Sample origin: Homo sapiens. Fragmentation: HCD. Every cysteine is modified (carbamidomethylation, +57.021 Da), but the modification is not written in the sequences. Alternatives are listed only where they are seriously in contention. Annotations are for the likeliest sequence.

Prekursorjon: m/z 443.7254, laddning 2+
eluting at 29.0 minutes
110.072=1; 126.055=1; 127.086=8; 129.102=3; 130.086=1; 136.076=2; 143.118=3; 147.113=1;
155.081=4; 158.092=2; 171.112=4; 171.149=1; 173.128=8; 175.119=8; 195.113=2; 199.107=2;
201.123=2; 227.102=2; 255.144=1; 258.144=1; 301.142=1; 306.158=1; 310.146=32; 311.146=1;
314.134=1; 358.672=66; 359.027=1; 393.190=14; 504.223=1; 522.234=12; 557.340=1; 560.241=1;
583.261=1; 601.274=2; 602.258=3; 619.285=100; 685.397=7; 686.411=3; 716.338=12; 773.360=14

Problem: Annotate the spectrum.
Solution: 175.119 = y1+, 306.158 = y2+, 393.190 = y3+, 522.234 = y4+, 619.285 = y5+, 310.146 = y5++, 716.338 = y6+, 358.672 = y6++, 773.360 = y7+, 171.112 = b2+, 158.092 = y1-NH3+, 504.223 = y4-H2O+, 601.274 = y5-H2O+, 602.258 = y5-NH3+, 301.142 = y5-H2O++, 143.118 = a2+, 127.086 = int(GP-CO), 155.081 = int(GP), 195.113 = int(PP), 199.107 = int(PE-CO), 227.102 = int(PE), 314.134 = int(PES)

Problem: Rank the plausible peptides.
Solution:
1) LGPPESMR [0.99]

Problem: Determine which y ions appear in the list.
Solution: y1, y2, y3, y4, y5, y6 and y7.

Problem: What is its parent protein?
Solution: Eukaryotic translation initiation factor 3 subunit C-like protein (EIF3CL, B5ME19), residues 728 to 735 (other genes whose proteins hold it: 1).

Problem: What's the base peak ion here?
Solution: m/z 619.285 is due to y5+, that is, the last 5 residues (PESMR), charge 1+.